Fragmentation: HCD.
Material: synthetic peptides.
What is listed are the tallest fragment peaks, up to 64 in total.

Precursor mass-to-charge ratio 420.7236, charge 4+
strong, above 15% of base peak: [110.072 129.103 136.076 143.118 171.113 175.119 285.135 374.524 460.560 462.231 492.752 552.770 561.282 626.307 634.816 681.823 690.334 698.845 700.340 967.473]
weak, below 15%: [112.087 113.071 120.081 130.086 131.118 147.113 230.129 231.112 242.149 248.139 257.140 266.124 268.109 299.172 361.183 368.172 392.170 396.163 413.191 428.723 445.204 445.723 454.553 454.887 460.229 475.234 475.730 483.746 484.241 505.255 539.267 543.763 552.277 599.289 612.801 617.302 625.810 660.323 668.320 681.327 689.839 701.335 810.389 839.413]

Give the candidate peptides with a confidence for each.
{"IGLQFHQRTHTGER": 0.99}

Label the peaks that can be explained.
175.119 = y1; 361.183 = y3; 462.231 = y4; 599.289 = y5; 700.340 = y6; 428.723 = y7++; 492.752 = y8++; 561.282 = y9++; 374.524 = y9+++; 634.816 = y10++; 698.845 = y11++; 171.113 = b2; 445.204 = y4-NH3; 839.413 = y7-NH3; 967.473 = y8-NH3; 483.746 = y8-H2O++; 484.241 = y8-NH3++; 552.277 = y9-H2O++; 552.770 = y9-NH3++; 625.810 = y10-H2O++; 626.307 = y10-NH3++; 689.839 = y11-H2O++; 690.334 = y11-NH3++; 143.118 = a2; 242.149 = internal-LQ; 257.140 = internal-FH-CO; 266.124 = internal-HQ; 285.135 = internal-FH; 299.172 = internal-GLQ; 413.191 = internal-QFH; 110.072 = Imm-H; 112.087 = Imm-R-NH3; 120.081 = Imm-F

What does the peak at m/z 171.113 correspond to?
m/z 171.113 is due to b2, that is, the first 2 residues (IG), charge 1+.

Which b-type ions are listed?
b2.

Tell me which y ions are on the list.
y1, y3, y4, y5, y6, y7, y8, y9, y10 and y11.

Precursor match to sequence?
m/z calculated: 420.7236. Resulting error: +0.1 ppm.